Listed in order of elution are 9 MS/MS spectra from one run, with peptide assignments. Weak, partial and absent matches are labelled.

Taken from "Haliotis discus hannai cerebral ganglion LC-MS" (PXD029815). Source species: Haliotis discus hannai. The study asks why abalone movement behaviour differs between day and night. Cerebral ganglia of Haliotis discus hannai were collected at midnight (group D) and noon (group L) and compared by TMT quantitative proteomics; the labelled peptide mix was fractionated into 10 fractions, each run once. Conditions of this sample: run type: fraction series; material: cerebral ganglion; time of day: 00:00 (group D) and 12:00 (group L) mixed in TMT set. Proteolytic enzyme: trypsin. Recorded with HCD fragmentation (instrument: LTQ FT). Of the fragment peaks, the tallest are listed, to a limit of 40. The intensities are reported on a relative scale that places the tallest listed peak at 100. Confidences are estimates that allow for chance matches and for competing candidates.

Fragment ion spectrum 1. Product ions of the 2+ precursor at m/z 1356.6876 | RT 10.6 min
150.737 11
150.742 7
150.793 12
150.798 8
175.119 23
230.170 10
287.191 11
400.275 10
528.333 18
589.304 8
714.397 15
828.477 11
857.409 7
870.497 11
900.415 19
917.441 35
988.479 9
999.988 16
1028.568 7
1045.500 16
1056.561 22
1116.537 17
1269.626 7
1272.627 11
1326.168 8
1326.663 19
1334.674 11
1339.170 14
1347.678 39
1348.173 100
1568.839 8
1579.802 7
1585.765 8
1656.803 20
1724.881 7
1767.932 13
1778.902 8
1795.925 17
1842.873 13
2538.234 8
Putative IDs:
- [+229.1629]-GLQGERGEAGQQGVAGAP[+15.9949]GSAGQTGAR (70%)
- something unlisted (30%)
Fragment annotation: {"175.119": "y1", "230.170": "intact tag", "287.191": "b1", "400.275": "b2", "528.333": "b3", "589.304": "y6", "714.397": "b5", "870.497": "b6", "900.415": "y10-NH3", "917.441": "y10", "988.479": "y11", "999.988": "y22(2+)", "1028.568": "a8", "1045.500": "y12", "1056.561": "b8", "1116.537": "y13", "1269.626": "b26(2+)", "1272.627": "y15", "1347.678": "precursor-H2O(2+)", "1348.173": "precursor-NH3(2+)", "1579.802": "b14-NH3", "1585.765": "y18", "1656.803": "y19", "1724.881": "b16", "1767.932": "a17", "1778.902": "b17-NH3", "1795.925": "b17", "1842.873": "y21", "2538.234": "b26"}

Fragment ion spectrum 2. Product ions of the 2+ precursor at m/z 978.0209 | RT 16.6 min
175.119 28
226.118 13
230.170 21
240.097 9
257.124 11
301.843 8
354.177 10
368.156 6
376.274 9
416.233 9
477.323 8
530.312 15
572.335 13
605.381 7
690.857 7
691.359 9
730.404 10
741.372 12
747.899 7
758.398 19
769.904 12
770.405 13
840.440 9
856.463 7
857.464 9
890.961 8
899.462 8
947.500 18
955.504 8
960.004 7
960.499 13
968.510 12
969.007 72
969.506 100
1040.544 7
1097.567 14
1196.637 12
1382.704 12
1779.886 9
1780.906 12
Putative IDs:
- [+229.1629]-GERGEVGPSGPAGLTGQR picked at isotope +1 (90%)
Share of listed intensity explained: 71%
Backbone bonds with an ion: 8 of 17
Protein match: Type I collagen (A0A3G1ZIU1)
Position in protein: 1003-1020
Residues the ladder does not order: G1-E2, G4-E5, P8-S9, G10-G13, L14-Q17
Fragment annotation: {"175.119": "y1", "226.118": "GPA internal", "230.170": "intact tag", "416.233": "b2", "572.335": "b3", "690.857": "b13(2+)", "691.359": "b13(2+) isotope", "730.404": "a5", "741.372": "b5-NH3", "758.398": "b5", "769.904": "y16(2+)", "770.405": "y16(2+) isotope", "840.440": "b6-NH3", "856.463": "y9", "857.464": "b6", "968.510": "precursor-H2O(2+)", "969.007": "precursor-NH3(2+)", "969.506": "precursor-NH3(2+) isotope", "1040.544": "y11", "1097.567": "y12", "1196.637": "y13", "1382.704": "y15"}

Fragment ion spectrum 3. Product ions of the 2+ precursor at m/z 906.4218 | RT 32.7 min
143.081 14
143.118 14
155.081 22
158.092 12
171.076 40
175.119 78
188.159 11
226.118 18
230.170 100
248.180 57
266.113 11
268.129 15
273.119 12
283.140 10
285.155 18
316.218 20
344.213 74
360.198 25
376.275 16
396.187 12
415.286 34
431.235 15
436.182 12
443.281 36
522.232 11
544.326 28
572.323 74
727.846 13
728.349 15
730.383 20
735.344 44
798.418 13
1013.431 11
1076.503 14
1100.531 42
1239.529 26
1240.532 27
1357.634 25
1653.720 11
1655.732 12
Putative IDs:
- [+229.1629]-NVEPEYDNVTMDR picked at isotope +1 (90%)
Share of listed intensity explained: 58%
Backbone bonds with an ion: 7 of 12
Protein match: Glycogen [starch] synthase (Gys, A0A4P2VNX2)
Position in protein: 15-27
Residues the ladder does not order: P4-E5, Y6-D7, N8-V9, T10-D12
Fragment annotation: {"158.092": "y1-NH3", "175.119": "y1", "230.170": "intact tag", "273.119": "y2-NH3", "316.218": "a1", "344.213": "b1", "415.286": "a2", "443.281": "b2", "522.232": "y4", "544.326": "a3", "572.323": "b3", "735.344": "y6", "798.418": "b5", "1013.431": "y8", "1076.503": "b7", "1239.529": "y10", "1240.532": "y10 isotope"}

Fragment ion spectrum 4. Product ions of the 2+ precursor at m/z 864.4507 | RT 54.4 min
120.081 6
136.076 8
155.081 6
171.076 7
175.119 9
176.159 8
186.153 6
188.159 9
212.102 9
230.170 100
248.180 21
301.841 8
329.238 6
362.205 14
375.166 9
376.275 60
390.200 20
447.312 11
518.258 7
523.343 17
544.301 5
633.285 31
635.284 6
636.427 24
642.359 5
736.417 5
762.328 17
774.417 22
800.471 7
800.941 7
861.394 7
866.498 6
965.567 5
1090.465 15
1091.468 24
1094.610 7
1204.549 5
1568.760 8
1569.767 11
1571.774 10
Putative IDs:
- [+229.1629]-C[+57.0215]QDEVNDLFK[+229.1629] picked at isotope +2 (99%)
Share of listed intensity explained: 60%
Backbone bonds with an ion: 8 of 9
Protein match: Alpha-1,4 glucan phosphorylase (Pyg, A0A4P2VS78)
Position in protein: 785-794
Residues the ladder does not order: N6-D7
Fragment annotation: {"120.081": "Imm-F", "230.170": "intact tag", "362.205": "a1", "376.275": "y1", "390.200": "b1", "518.258": "b2", "523.343": "y2", "633.285": "b3", "636.427": "y3", "762.328": "b4", "861.394": "b5", "1090.465": "b7", "1091.468": "b7 isotope"}

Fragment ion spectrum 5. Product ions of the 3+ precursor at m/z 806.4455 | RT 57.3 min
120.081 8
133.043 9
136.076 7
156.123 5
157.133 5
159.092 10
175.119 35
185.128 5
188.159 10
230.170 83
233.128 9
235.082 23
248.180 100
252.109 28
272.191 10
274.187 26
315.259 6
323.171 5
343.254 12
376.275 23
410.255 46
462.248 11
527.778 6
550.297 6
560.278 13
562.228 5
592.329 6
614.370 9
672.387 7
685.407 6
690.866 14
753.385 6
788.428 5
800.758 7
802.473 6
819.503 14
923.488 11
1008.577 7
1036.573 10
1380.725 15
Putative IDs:
- [+229.1629]-NHGSQIGIPYWDWTK[+229.1629]R picked at isotope +1 (50%)
- something unlisted (50%)
Fragment annotation: {"136.076": "Imm-Y", "159.092": "Imm-W", "175.119": "y1", "230.170": "intact tag", "410.255": "y4(2+)", "462.248": "b7(2+)", "562.228": "PYWD internal", "690.866": "y8(2+)", "753.385": "b5", "802.473": "y4-NH3", "819.503": "y4", "923.488": "b7", "1008.577": "a8", "1036.573": "b8", "1380.725": "y8"}

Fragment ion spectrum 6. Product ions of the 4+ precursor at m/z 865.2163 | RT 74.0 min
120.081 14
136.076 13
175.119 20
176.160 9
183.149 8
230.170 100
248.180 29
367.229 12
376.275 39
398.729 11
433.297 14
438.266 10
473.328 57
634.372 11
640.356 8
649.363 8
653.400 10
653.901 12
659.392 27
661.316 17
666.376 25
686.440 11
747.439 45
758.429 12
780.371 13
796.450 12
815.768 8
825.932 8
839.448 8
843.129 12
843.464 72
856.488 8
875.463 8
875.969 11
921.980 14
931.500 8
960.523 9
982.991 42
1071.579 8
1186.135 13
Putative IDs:
- [+229.1629]-HALDLLEK[+229.1629]DPSAGGFNQLGAFHGEPK[+229.1629] with a sodium ion in place of a proton (+21.982 Da); the site is not settled (40%)
- something unlisted (60%)
Fragment annotation: {"120.081": "Imm-F", "230.170": "intact tag", "367.229": "b1", "376.275": "y1", "398.729": "y5(2+)", "438.266": "b2", "473.328": "y2", "659.392": "y4", "666.376": "b4", "758.429": "b9(2+)", "796.450": "y5", "931.500": "y22(3+)", "1071.579": "y8"}

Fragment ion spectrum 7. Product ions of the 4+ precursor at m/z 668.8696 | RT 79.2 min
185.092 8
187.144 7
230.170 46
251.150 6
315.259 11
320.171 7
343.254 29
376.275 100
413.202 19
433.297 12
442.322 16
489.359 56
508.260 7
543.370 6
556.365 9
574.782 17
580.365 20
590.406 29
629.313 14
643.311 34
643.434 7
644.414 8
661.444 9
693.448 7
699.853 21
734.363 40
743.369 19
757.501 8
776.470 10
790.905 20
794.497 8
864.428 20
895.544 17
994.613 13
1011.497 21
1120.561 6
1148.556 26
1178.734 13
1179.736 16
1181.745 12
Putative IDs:
- [+229.1629]-YDNLEFHHLSIPSLDATLK[+229.1629] picked at isotope +1 (99%)
Share of listed intensity explained: 70%
Backbone bonds with an ion: 12 of 18
Protein match: Hemocyanin type 1 (A0A7R6RYX0)
Position in protein: 1541-1559
Residues the ladder does not order: Y1-D2, N3-E5, I11-L14
Fragment annotation: {"185.092": "PS internal", "230.170": "intact tag", "251.150": "HL internal", "376.275": "y1", "413.202": "PSLD internal", "489.359": "y2", "508.260": "b2", "574.782": "b7(2+)", "590.406": "y3", "643.311": "b8(2+)", "643.434": "y4-H2O", "644.414": "y4-NH3", "661.444": "y4", "699.853": "b9(2+)", "734.363": "b10-H2O(2+)", "743.369": "b10(2+)", "776.470": "y5", "790.905": "b11-H2O(2+)", "864.428": "b5", "1011.497": "b6", "1120.561": "a7", "1148.556": "b7"}

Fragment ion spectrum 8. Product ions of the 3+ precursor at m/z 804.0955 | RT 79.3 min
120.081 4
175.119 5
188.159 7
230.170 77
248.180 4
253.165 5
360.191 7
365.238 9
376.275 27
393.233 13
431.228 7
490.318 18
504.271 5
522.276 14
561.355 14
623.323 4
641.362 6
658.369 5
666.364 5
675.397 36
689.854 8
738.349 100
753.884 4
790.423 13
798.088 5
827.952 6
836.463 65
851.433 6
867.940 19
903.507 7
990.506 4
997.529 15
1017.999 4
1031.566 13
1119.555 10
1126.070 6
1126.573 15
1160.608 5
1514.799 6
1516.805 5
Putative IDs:
- [+229.1629]-YETDIRELEGALDNANK[+229.1629] picked at isotope +1 (99%)
Share of listed intensity explained: 83%
Backbone bonds with an ion: 14 of 16
Protein match: Paramyosin (A0A286QYA2)
Position in protein: 541-557
Residues the ladder does not order: E7-L8, G10-A11
Fragment annotation: {"230.170": "intact tag", "365.238": "a1", "376.275": "y1", "393.233": "b1", "490.318": "y2", "504.271": "b6(2+)", "522.276": "b2", "561.355": "y3", "623.323": "b3", "658.369": "y4-NH3", "675.397": "y4", "689.854": "b9(2+)", "738.349": "b4", "753.884": "b11(2+)", "790.423": "y5", "798.088": "precursor-NH3(3+)", "827.952": "y13-NH3(2+)", "836.463": "y13(2+)", "851.433": "b5", "867.940": "b13(2+)", "903.507": "y6", "990.506": "b6-NH3", "1031.566": "y8", "1119.555": "b7-NH3", "1160.608": "y9"}

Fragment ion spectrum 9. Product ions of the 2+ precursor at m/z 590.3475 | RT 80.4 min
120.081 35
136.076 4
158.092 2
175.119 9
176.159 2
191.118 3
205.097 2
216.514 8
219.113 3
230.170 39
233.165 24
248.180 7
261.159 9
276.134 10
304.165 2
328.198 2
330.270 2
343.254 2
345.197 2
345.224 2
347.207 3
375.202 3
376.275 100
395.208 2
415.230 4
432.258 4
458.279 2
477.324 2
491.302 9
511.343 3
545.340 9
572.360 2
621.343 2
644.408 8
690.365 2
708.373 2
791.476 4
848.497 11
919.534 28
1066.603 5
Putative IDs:
- IFAGFVLSGIR (99%)
Share of listed intensity explained: 48%
Backbone bonds with an ion: 9 of 10
Protein match: Hemocyanin type 1 (A0A7R6RYX0)
Position in protein: 3223-3233
Residues the ladder does not order: G9-I10
Fragment annotation: {"120.081": "Imm-F", "158.092": "y1-NH3", "175.119": "y1", "191.118": "FA-CO internal", "205.097": "GF internal", "219.113": "FA internal", "233.165": "a2", "261.159": "b2", "276.134": "FAG internal", "304.165": "GFV internal", "328.198": "y3-NH3", "345.224": "y3", "375.202": "AGFV internal", "415.230": "y4-NH3", "432.258": "y4", "545.340": "y5", "644.408": "y6", "791.476": "y7", "848.497": "y8", "919.534": "y9", "1066.603": "y10"}